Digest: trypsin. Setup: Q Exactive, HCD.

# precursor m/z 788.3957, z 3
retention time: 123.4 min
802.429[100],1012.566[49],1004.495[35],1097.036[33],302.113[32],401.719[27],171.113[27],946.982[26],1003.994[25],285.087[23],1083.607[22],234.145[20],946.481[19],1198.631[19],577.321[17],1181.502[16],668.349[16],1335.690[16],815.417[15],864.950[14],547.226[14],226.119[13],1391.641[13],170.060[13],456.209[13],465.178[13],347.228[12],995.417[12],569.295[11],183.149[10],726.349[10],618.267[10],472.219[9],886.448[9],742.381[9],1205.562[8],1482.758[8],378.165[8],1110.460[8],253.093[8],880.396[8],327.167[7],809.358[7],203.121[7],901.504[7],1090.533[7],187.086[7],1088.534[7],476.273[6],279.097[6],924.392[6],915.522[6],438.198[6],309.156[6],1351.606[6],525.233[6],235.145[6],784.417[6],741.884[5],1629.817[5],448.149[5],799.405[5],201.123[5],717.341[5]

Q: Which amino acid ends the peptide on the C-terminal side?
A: The residue is lysine (K).

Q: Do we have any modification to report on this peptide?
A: No, nothing to report.

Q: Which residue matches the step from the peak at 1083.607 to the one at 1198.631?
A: The spacing of 115.024 matches aspartate (D), whose residue mass is 115.027.

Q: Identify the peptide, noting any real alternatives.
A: AVWDYVFFHDAPLPQTEISK (confidence 99%)

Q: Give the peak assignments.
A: 171.113 (b2); 201.123 (IS internal); 226.119 (PQ internal); 234.145 (y2); 253.093 (HD internal); 279.097 (DY internal); 302.113 (WD internal); 309.156 (PQT-H2O internal); 327.167 (PQT internal); 347.228 (y3); 378.165 (DYV internal); 401.719 (y7^2+); 456.209 (PQTE internal); 465.178 (WDY internal); 472.219 (b4); 476.273 (y4); 525.233 (DYVF internal); 547.226 (FFHD internal); 569.295 (PQTEI internal); 577.321 (y5); 668.349 (y12^2+); 741.884 (y13^2+); 742.381 (y13^2+ iso1); 784.417 (y7-H2O); 802.429 (y7); 815.417 (y14^2+); 864.950 (y15^2+); 915.522 (y8); 946.481 (y16^2+); 946.982 (y16^2+ iso1); 1003.994 (y17^2+); 1004.495 (y17^2+ iso1); 1012.566 (y9); 1083.607 (y10); 1097.036 (y18^2+); 1198.631 (y11); 1335.690 (y12); 1351.606 (b11); 1482.758 (y13); 1629.817 (y14)

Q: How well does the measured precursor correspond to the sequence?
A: The deviation from the calculated m/z of 788.3951 is +0.8 ppm.